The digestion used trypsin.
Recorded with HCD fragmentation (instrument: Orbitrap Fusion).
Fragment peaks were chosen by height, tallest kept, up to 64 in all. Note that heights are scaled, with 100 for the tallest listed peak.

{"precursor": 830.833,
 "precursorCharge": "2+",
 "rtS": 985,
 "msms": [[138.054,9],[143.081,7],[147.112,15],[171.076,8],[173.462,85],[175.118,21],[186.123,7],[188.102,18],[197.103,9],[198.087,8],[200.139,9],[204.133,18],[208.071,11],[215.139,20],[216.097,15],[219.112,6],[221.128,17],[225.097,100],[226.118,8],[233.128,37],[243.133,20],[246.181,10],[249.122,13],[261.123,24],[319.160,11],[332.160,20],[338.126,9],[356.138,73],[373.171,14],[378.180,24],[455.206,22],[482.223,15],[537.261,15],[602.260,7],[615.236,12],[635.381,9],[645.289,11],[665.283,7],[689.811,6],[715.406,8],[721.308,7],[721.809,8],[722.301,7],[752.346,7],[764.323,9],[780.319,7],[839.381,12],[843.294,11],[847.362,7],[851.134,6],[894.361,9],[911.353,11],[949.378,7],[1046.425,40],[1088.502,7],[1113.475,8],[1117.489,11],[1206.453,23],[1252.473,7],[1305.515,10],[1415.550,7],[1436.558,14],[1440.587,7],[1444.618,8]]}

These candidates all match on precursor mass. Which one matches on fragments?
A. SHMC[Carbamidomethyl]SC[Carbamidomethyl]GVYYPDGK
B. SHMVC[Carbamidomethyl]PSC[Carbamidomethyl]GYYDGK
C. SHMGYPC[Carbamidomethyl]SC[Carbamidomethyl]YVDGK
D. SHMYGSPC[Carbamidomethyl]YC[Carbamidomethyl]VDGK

Answer B: SHMVC[Carbamidomethyl]PSC[Carbamidomethyl]GYYDGK. The matched b and y ions number 7 for A, 14 for B, 7 for C and 7 for D.

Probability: 0.99
Identified fragments:
147.112: y1
186.123: y2-H2O
197.103: a2
204.133: y2
225.097: b2
319.160: y3
338.126: b3-H2O
356.138: b3
455.206: b4
482.223: y4
615.236: b5
645.289: y5
949.378: y8
1046.425: y9
1206.453: y10
1305.515: y11
1436.558: y12